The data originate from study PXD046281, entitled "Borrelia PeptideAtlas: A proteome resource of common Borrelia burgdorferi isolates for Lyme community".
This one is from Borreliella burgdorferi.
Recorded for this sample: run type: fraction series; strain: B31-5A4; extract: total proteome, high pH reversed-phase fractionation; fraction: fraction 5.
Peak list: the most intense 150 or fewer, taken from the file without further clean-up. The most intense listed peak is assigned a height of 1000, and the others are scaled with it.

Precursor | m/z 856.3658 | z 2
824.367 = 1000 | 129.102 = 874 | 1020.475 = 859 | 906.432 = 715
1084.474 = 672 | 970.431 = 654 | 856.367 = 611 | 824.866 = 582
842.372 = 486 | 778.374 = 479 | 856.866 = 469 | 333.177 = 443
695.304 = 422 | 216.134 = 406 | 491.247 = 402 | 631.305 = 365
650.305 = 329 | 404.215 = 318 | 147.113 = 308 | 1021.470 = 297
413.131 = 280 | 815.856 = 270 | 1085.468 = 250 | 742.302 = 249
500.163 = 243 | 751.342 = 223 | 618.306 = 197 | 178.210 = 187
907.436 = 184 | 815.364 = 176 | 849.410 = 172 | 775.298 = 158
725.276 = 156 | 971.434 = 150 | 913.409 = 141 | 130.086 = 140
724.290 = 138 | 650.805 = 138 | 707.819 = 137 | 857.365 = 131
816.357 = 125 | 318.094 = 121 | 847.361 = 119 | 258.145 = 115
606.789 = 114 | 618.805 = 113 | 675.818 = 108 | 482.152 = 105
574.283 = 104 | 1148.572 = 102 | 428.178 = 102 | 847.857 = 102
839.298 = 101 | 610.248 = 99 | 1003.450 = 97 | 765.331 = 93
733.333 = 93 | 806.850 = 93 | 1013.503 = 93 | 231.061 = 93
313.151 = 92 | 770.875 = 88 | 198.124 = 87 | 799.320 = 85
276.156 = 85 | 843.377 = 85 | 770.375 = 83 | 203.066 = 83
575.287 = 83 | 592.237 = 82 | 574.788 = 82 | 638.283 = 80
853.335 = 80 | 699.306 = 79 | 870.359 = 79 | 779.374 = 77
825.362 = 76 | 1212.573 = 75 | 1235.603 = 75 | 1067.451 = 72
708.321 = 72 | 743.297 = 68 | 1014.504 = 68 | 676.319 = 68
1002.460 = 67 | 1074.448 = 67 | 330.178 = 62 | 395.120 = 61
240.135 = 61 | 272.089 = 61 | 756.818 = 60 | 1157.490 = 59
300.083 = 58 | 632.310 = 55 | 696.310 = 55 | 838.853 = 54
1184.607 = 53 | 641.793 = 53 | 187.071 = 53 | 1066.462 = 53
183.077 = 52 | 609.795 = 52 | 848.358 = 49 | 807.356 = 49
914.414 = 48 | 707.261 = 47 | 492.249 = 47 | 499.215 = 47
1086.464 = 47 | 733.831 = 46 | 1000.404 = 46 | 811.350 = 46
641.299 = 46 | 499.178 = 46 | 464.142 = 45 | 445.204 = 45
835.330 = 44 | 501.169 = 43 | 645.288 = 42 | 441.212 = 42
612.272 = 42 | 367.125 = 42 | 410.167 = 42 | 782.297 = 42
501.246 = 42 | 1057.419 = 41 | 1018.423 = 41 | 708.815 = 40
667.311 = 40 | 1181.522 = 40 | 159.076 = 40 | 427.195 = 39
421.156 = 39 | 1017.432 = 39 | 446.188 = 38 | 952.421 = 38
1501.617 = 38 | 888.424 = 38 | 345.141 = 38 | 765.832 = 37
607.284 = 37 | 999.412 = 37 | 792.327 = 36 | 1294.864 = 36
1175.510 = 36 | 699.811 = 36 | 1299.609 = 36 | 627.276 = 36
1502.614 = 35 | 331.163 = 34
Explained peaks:
129.102 y1-H2O
130.086 y1-NH3
147.113 y1
159.076 SA internal
183.077 b2
187.071 AN(deam) internal
198.124 SK-H2O internal
203.066 DS internal
216.134 SK internal
231.061 N(deam)D internal
258.145 y2-H2O
276.156 y2
300.083 N(deam)DS-H2O internal
313.151 DSK-H2O internal
318.094 N(deam)DS internal
330.178 SKN internal
331.163 DSK internal
333.177 y3
345.141 SAGE internal
395.120 b4-H2O
404.215 y4
413.131 b4
445.204 DSKN internal
446.188 N(deam)DSK internal
482.152 b5-H2O
491.247 y5
492.249 y5 iso1
500.163 b5
501.169 b5 iso1
574.283 y6-CH4SO
574.788 y12-CH4SO^2
575.287 y12-CH4SO^2 iso1
606.789 y12^2
607.284 y12^2 iso1
610.248 b6-H2O
618.306 y13-CH4SO^2
618.805 y13-CH4SO^2 iso1
631.305 y7-CH4SO
632.310 y7-CH4SO iso1
638.283 y6
641.299 y13-H2O^2
641.793 y13-NH3^2
650.305 y13^2
650.805 y13^2 iso1
675.818 y14-CH4SO^2
676.319 y14-CH4SO^2 iso1
695.304 y7
696.310 y7 iso1
699.306 y14-NH3^2
699.811 y14-NH3^2 iso1
707.819 y14^2
708.321 y14^2 iso1
708.815 y14^2 iso2
724.290 b7-H2O
725.276 b7-NH3
733.333 y15-CH4SO^2
733.831 y15-CH4SO^2 iso1
742.302 b7
743.297 b7 iso1
756.818 y15-NH3^2
765.331 y15^2
765.832 y15^2 iso1
778.374 y8-CH4SO
779.374 y8-CH4SO iso1
782.297 b8-NH3
799.320 b8
824.367 y8-H2O
825.362 y8-H2O iso1
842.372 y8
843.377 y8 iso1
847.361 precursor-H2O^2
847.857 precursor-H2O^2 iso1
848.358 precursor-H2O^2 iso2
849.410 y9-CH4SO
853.335 b9-NH3
856.367 precursor^2
856.866 precursor^2 iso1
857.365 precursor^2 iso2
870.359 b9
906.432 y10-CH4SO
907.436 y10-CH4SO iso1
913.409 y9
914.414 y9 iso1
952.421 y10-H2O
970.431 y10
971.434 y10 iso1
999.412 b10-H2O
1000.404 b10-NH3
1017.432 b10
1018.423 b10 iso1
1020.475 y11-CH4SO
1021.470 y11-CH4SO iso1
1057.419 b11-NH3
1066.462 y11-H2O
1067.451 y11-NH3
1074.448 b11
1084.474 y11
1085.468 y11 iso1
1086.464 y11 iso2
1148.572 y12-CH4SO
1157.490 b12-CH4SO
1212.573 y12
1235.603 y13-CH4SO
1299.609 y13
1501.617 b16-CH4SO
1502.614 b16-CH4SO iso1
Best candidate: (pyro)-QAN(deam)DSKNGAFGM(ox)SAGEK, 98%
Modified residues: cyclisation to pyroglutamate on the N-terminus, deamidation on N3 and oxidation on M12
Elemental formula: C69H106N20O29S
Calculated mass: 1710.7155 Da
Intensity explained: 82%
Precursor neutral mass: 1710.717 Da
Residues the ladder does not order: Q1-A2